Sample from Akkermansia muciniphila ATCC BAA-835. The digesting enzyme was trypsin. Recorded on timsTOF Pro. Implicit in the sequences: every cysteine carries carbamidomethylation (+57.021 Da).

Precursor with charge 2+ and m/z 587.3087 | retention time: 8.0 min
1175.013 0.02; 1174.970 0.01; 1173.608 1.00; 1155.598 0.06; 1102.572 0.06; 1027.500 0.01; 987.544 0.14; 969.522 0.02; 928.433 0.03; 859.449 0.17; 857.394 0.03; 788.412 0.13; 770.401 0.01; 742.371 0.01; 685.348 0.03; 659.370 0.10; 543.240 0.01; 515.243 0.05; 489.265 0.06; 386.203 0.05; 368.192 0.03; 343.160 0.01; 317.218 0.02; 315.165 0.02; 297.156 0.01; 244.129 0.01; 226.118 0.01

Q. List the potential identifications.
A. ADKAEAVGDAVK (99%)

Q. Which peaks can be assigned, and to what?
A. 244.129 internal-DK; 297.156 b3-H2O; 315.165 b3; 317.218 y3; 343.160 internal-AVGD; 368.192 b4-H2O; 386.203 b4; 489.265 y5; 515.243 b5; 659.370 y7; 685.348 b7; 742.371 b8; 770.401 y8-H2O; 788.412 y8; 857.394 b9; 859.449 y9; 928.433 b10; 987.544 y10; 1027.500 b11; 1102.572 y11; 1173.608 precursor

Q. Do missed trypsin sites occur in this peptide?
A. 1, on the C-terminal side of K3.

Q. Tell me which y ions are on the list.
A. y3, y5, y7, y8, y9, y10 and y11.

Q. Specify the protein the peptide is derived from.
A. Late embryogenesis abundant protein (Amuc_0882, B2UQI0), residues 96 to 107.

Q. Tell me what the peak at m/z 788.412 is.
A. m/z 788.412: y8, the last 8 residues (EAVGDAVK), charge 1+.